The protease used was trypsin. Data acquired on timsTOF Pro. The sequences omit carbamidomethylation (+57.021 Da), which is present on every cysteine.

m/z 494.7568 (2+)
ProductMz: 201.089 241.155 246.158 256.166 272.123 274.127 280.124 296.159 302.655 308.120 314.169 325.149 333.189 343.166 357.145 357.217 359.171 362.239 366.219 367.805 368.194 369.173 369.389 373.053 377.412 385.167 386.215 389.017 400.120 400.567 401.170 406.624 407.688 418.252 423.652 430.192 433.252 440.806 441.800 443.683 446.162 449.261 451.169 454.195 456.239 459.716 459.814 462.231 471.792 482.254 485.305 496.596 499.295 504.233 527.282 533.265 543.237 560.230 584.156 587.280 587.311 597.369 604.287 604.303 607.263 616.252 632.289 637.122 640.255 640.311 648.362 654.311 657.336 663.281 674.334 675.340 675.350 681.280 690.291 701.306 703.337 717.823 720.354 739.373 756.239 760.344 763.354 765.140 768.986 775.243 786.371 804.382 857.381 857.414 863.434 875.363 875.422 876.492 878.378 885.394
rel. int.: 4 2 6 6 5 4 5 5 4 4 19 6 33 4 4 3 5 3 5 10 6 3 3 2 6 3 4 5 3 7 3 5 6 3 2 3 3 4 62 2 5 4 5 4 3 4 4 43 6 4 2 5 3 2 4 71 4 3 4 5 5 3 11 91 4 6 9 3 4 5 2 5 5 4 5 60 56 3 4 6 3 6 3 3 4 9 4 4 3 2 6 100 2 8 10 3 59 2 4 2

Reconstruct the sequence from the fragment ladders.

Given a precursor m/z of 494.7568 and a charge of 2+, the neutral mass equals 987.499 Da.

Beginning at water plus a proton (19.018), read the y ions from the C-terminus:
y2 246.158: +227.140 = a mass that would fit A + R, or L/I + N, or Q + V
y3 333.189: +87.031 = S
y4 462.231: +129.042 = E
y5 533.265: +71.034 = A
y6 604.303: +71.038 = A
y7 675.340: +71.037 = A
y8 804.382: +129.042 = E
y9 875.422: +71.040 = A
Remainder from the last y ion to MH+: 113.08 = L/I

b ions, from the N-terminus, starting at a proton (1.007):
b? 314.169: +313.162 = an unread stretch
b? 456.239: +142.070 = a gap consistent with A + A
b? 527.282: +71.043 = A

Partial sequence: LAEAAAES<227.140>. L = Leu or Ile.

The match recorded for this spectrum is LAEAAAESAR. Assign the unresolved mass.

AR weighs 227.138, for the gap of 227.140.
Peptide mass: 987.499 Da (calculated).

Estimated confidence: secure
Explained peaks:
y2 246.16
y3 333.19
y4 462.23
y5 533.27
y6 604.30
y6^2 302.66
y7 675.34
y8 804.38
y9 875.42
b3 314.17
b5 456.24
b6 527.28
y6-NH3 587.28
y7-H2O 657.34
y8-H2O 786.37
y9-H2O 857.41
b3-H2O 296.16
int. AEA 272.12